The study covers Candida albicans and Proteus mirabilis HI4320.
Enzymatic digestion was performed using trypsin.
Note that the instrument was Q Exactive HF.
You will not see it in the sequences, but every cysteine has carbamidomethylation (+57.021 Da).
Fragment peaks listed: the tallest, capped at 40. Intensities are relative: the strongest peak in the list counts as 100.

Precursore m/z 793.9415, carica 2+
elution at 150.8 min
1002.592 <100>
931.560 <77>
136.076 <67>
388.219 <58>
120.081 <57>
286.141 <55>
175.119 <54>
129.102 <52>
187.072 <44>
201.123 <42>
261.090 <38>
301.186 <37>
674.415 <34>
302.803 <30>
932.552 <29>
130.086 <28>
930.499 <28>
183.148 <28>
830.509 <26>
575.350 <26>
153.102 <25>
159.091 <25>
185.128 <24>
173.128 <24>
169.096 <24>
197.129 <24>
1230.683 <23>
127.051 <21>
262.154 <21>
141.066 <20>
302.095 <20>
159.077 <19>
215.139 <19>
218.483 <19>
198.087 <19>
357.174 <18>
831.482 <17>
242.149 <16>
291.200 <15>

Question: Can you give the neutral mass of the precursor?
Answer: The neutral mass is 1585.868 Da, from (m/z − 1.00728) × 2.

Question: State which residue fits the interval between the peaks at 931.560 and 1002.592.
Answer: Difference 71.032, in line with alanine (A) (residue mass 71.037).

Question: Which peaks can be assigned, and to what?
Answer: 175.119 y1 | 262.154 y2 | 575.350 y5 | 674.415 y6 | 830.509 y8 | 931.560 y9 | 1002.592 y10 | 1230.683 y12 | 187.072 b2 | 357.174 b4 | 159.077 a2 | 286.141 IGD internal

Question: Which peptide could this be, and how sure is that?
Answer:
- GEIGDIATGVVTLVSR [high, 99%]

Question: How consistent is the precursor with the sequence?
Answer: The theoretical value, m/z 793.9410, yields a relative error of +0.6 ppm.